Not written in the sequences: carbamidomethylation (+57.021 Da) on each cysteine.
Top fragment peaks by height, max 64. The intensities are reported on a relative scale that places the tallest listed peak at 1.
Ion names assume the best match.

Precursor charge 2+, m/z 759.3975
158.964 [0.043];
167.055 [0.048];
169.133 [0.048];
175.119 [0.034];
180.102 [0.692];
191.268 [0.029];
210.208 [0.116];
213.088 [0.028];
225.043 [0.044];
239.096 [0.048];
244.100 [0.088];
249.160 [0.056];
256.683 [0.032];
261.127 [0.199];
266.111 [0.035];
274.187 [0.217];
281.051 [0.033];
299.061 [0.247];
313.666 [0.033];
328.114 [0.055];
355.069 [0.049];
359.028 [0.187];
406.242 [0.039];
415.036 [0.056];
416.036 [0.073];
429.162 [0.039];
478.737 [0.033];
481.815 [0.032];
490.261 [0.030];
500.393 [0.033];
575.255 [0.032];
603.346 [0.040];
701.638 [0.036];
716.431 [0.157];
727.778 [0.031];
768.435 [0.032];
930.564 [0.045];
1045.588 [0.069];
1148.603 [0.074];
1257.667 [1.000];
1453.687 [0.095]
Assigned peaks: 175.119: y1 +R | 274.187: y2 +V | 490.261: y4 +TD | 603.346: y5 +I | 716.431: y6 +L | 930.564: y8 +TI | 1045.588: y9 +D | 1257.667: y11 +PD | 261.127: b2 +LM[+15.9949] | 213.088: int(PD) | 328.114: int(PDD) | 429.162: int(PDDT)
Hits: {"LM[+15.9949]PDDTILITDVR": 0.99}
Mass error: -0.2 ppm | Intensity explained: 44% | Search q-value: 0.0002 | Precursor neutral mass: 1516.780 Da | Stretches of unproven order: L1-M2, P3-D4, T6-I7, T10-D11

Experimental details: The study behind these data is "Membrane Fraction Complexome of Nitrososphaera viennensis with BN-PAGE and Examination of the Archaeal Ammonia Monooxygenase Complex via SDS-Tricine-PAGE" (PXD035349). Sample species: Nitrososphaera viennensis EN76. Recorded for this sample: strain: EN76; material: membrane fraction; medium: freshwater medium with ammonium chloride and pyruvate; setting: continuous bioreactor culture; extract: n-dodecyl-beta-D-maltoside solubilised membrane proteins, gel bands. Digest: trypsin. The peptides were measured on Q Exactive HF. Charge deconvolution was applied to those fragments whose charge was readable.